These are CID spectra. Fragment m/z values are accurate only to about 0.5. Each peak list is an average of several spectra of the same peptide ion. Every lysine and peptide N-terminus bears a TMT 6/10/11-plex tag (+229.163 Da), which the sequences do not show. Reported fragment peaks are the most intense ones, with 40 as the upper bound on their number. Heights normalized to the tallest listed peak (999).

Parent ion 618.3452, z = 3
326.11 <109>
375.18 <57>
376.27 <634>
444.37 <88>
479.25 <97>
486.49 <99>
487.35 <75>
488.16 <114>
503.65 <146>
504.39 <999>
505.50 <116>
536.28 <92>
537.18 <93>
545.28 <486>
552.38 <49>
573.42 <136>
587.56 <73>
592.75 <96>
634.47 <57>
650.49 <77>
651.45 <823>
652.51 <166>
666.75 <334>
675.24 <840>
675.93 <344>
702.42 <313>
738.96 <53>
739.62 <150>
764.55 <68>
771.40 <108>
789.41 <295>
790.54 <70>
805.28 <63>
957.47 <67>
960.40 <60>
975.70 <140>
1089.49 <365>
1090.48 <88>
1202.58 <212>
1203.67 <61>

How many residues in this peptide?
Its length is 11 residues.

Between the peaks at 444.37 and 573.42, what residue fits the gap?
Gap of 129.05 observed, consistent with residue mass 129.04 for glutamate (E).

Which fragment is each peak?
376.27: y1 | 504.39: y2 | 651.45: y3 | 764.55: y4 | 444.37: b2 | 573.42: b3 | 702.42: b4 | 789.41: b5 | 488.16: b6 2+ | 1089.49: b7 | 1202.58: b8 | 675.24: b9 2+ | 739.62: b10 2+ | 634.47: y3-NH3 | 771.40: b5-H2O | 957.47: b6-H2O | 479.25: b6-H2O 2+ | 536.28: b7-H2O 2+ | 592.75: b8-H2O 2+ | 545.28: b7 2+ or a3 | 505.50: y2 isotope | 652.51: y3 isotope | 790.54: b5 isotope | 1090.48: b7 isotope | 1203.67: b8 isotope

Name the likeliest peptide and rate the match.
TIEESWNLFQK
Probability correct: 0.99

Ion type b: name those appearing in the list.
b2, b3, b4, b5, b6, b7, b8, b9 and b10.

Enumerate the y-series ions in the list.
y1, y2, y3 and y4.

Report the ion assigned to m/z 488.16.
The identity of the m/z 488.16 peak is b6 2+: the first 6 residues (TIEESW), charge 2+.